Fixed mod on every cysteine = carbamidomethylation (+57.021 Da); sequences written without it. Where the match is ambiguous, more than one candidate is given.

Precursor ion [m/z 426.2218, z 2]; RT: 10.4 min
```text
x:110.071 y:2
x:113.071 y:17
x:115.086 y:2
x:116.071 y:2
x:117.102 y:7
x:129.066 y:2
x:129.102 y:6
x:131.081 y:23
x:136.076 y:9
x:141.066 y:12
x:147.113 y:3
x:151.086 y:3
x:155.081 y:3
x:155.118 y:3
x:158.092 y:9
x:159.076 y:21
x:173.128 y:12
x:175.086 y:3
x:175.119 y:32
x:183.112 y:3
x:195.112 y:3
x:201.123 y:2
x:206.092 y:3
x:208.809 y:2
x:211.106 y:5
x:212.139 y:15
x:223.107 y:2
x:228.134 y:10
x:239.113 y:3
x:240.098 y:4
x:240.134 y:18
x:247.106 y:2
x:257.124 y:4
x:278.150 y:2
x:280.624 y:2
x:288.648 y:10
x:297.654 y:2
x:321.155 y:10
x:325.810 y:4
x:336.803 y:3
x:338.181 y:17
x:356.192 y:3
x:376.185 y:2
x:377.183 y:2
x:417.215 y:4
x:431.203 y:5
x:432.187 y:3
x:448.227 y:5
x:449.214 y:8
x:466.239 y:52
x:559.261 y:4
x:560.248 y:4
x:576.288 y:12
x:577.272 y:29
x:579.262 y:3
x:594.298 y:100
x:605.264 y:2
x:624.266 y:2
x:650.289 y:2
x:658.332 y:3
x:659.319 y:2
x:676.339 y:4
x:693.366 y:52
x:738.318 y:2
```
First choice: GTVQQYR (98%)
Modifications: none
Formula: C36H58N12O12
Monoisotopic mass: 850.4297 Da
Precursor error: -0.8 ppm
Matched intensity: 76%
Cleavages seen: 5 of 6
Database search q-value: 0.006
Observed mass: 850.429 Da
Order taken from the database: G1-T2
Ion assignments: 594.298 is y4, 466.239 is y3, 693.366 is y5, 175.119 is y1, 577.272 is y4-NH3, 131.081 is a2, 159.076 is b2, 240.134 is b3-H2O, 338.181 is y2, 173.128 is internal TV-CO, 141.066 is b2-H2O, 576.288 is y4-H2O, 321.155 is y2-NH3, 228.134 is internal VQ, 136.076 is Y immonium, 158.092 is y1-NH3, 449.214 is y3-NH3, 448.227 is y3-H2O, 417.215 is prec-H2O^2, 257.124 is internal QQ, 676.339 is y5-NH3, 356.192 is internal VQQ, 183.112 is internal TV-H2O, 201.123 is internal TV, 297.654 is y4^2, 659.319 is b6-H2O

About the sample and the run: The digest was prepared with trypsin. The fragmentation method was HCD, and the measurements were made on Q Exactive.